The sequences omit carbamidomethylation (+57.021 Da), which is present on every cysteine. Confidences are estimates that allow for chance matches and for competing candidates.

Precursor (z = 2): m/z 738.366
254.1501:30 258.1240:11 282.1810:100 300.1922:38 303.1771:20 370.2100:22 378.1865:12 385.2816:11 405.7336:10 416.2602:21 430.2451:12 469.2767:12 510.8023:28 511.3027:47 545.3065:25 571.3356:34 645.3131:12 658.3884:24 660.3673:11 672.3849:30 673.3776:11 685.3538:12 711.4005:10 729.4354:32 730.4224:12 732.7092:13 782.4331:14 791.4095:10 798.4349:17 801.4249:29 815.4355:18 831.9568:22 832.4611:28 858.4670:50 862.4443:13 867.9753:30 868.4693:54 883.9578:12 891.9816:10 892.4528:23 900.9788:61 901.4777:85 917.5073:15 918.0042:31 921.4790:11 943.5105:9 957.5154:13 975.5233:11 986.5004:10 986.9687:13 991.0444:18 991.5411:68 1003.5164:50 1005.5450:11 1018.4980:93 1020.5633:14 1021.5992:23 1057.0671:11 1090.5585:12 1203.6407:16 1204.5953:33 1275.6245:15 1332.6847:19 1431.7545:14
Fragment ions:
303.1771,y3
416.2602,y4
545.3065,y5
658.3884,y6
729.4354,y7
858.4670,y8
1018.4980,y9
1204.5953,y10
1275.6245,y11
254.1501,b3-H2O
Leading candidate: LSAWCEALELGAR, probability 0.99
Elemental formula: C64H102N18O20S
Monoisotopic mass: 1474.7238 Da
Bonds covered: 9 of 12
Stretches of unproven order: L1-S2, G11-R13

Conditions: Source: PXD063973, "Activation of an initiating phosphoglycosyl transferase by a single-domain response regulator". Sample origin: Myxococcus xanthus DK 1622. The proteins underwent trypsin digestion. MS2 spectra: HCD, acquired on Orbitrap Exploris 480.